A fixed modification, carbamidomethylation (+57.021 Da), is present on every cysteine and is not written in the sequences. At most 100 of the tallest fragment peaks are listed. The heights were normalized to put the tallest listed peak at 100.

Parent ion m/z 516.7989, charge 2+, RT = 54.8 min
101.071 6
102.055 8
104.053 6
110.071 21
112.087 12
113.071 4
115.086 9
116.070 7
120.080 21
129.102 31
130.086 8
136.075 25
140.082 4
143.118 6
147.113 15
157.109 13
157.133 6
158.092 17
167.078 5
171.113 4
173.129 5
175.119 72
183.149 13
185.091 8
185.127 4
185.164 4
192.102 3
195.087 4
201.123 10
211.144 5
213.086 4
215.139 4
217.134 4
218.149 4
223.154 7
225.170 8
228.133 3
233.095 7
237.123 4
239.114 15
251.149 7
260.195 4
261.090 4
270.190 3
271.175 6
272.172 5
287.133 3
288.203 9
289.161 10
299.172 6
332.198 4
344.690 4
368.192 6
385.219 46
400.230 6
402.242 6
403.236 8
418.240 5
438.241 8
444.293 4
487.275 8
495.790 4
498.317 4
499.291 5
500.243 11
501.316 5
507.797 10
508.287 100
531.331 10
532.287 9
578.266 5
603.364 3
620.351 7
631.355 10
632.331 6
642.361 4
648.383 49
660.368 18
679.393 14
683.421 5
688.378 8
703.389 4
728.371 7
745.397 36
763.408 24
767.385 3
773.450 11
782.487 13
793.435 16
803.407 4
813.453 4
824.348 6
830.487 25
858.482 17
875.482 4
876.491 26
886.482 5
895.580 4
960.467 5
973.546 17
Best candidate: RIDFVGGIR, probability 0.99
Matched intensity: 51%
Observed mass: 1031.583 Da
Stretches of unproven order: none
Annotation: 112.087 = imm R-17, 120.080 = imm F, 143.118 = internal GI-28, 157.109 = y1-18, 158.092 = y1-17, 171.113 = internal GI, 175.119 = y1, 228.133 = internal GGI, 270.190 = b2, 271.175 = y2-17, 288.203 = y2, 344.690 = b6^2, 368.192 = b3-17, 385.219 = b3, 402.242 = y4, 501.316 = y5, 507.797 = p-18^2, 508.287 = p-17^2, 532.287 = b4, 603.364 = a5, 631.355 = b5, 648.383 = y6, 688.378 = b6, 728.371 = b7-17, 745.397 = b7, 763.408 = y7, 830.487 = a8, 858.482 = b8, 876.491 = y8

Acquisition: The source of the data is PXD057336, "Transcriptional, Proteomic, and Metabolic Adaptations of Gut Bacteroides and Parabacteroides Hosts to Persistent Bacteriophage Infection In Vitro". The protease here was trypsin. Run on Orbitrap Exploris 480, fragmented with HCD.